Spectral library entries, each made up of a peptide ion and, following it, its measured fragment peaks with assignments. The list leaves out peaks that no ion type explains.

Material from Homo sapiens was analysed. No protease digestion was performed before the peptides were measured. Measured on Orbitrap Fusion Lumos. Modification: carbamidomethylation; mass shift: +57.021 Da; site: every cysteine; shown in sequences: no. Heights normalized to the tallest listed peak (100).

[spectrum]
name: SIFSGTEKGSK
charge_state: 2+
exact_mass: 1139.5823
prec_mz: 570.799
120.081 [6] F immonium | 129.102 [13] y1-H2O | 147.113 [1] y1 | 173.128 [27] a2 | 201.123 [13] b2 | 207.113 [1] internal-FS-CO
235.107 [1] internal-FS | 291.166 [1] y3 | 348.191 [3] b3 | 419.261 [2] y4 | 649.351 [2] y6 | 706.373 [12] y7
775.393 [2] y8-H2O | 793.404 [30] y8 | 922.462 [8] y9-H2O | 940.472 [100] y9 | 1053.556 [3] y10 | 1140.587 [54] parent
Probability: 0.99

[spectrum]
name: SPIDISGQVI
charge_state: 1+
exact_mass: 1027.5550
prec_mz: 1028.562
157.096 [9] a2 | 183.148 [7] internal-PI-CO | 185.092 [14] b2 | 211.144 [4] internal-PI | 273.119 [16] internal-SGQ | 298.175 [8] b3
316.149 [6] internal-DIS | 326.170 [32] internal-PID | 413.202 [100] b4 | 439.254 [10] internal-PIDI | 485.268 [5] y5-H2O | 498.290 [21] a5
508.276 [11] b5-H2O | 526.286 [32] b5 | 613.316 [7] b6 | 780.392 [8] b8-H2O | 798.396 [13] b8
Probability: 0.99

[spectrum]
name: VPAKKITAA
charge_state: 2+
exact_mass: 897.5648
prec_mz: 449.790
141.102 [1] internal-PA-CO | 161.092 [2] y2 | 169.097 [1] internal-PA | 169.133 [2] a2 | 197.128 [2] b2 | 200.139 [1] internal-AK
297.192 [1] internal-PAK | 425.286 [1] internal-PAKK | 441.317 [1] internal-AKKI | 503.318 [2] y5 | 538.372 [2] internal-PAKKI | 613.403 [3] y6-H2O
631.413 [5] y6 | 639.418 [5] internal-PAKKIT | 702.450 [13] y7 | 738.488 [1] b7 | 781.495 [4] y8-H2O | 799.503 [100] y8
809.520 [2] b8 | 898.570 [30] parent
Probability: 0.99

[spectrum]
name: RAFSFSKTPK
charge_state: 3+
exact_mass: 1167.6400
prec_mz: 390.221
120.081 [100] F immonium | 129.102 [60] y1-H2O | 130.086 [13] y1-NH3 | 147.113 [18] y1 | 199.107 [4] internal-TP | 200.150 [4] a2
216.134 [11] internal-SK | 226.155 [16] y2-H2O | 244.165 [53] y2 | 280.674 [5] y5^2 | 317.182 [6] internal-SKT | 327.201 [7] y3-H2O
345.213 [22] y3 | 347.219 [15] a3 | 375.213 [36] b3 | 434.250 [26] a4 | 444.234 [27] b4-H2O | 454.738 [5] b8-NH3^2
455.297 [27] y4-H2O | 462.245 [99] b4 | 473.306 [8] y4 | 542.333 [6] y5-H2O | 560.339 [34] y5 | 581.319 [21] a5
609.313 [26] b5 | 668.349 [9] a6 | 678.335 [4] b6-H2O | 696.344 [16] b6 | 707.409 [6] y6 | 824.437 [10] b7
925.492 [16] b8 | 1168.641 [24] parent
Probability: 0.99

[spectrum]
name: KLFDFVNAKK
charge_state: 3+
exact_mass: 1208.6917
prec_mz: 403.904
120.081 [96] F immonium | 129.102 [90] y1-H2O | 130.086 [7] y1-NH3 | 147.113 [10] y1 | 186.086 [6] internal-NA | 200.139 [12] internal-AK
225.159 [6] b2-NH3 | 235.107 [9] internal-FD-CO | 242.186 [4] b2 | 257.197 [5] y2-H2O | 263.102 [13] internal-FD | 275.207 [25] y2
314.181 [6] internal-NAK | 346.244 [26] y3 | 361.258 [5] a3 | 371.243 [5] b3-H2O | 372.227 [6] b3-NH3 | 376.186 [10] internal-LFD
389.254 [13] b3 | 410.170 [11] internal-FDF | 443.260 [29] y4-NH3 | 460.287 [100] y4 | 484.761 [6] y8^2 | 486.270 [8] b4-H2O
487.252 [25] b4-NH3 | 504.280 [57] b4 | 541.305 [5] y9^2 | 542.329 [4] y5-NH3 | 559.356 [18] y5 | 623.355 [19] a5
633.339 [7] b5-H2O | 634.320 [19] b5-NH3 | 651.348 [63] b5 | 706.424 [25] y6 | 821.451 [33] y7 | 968.519 [7] y8
Probability: 0.99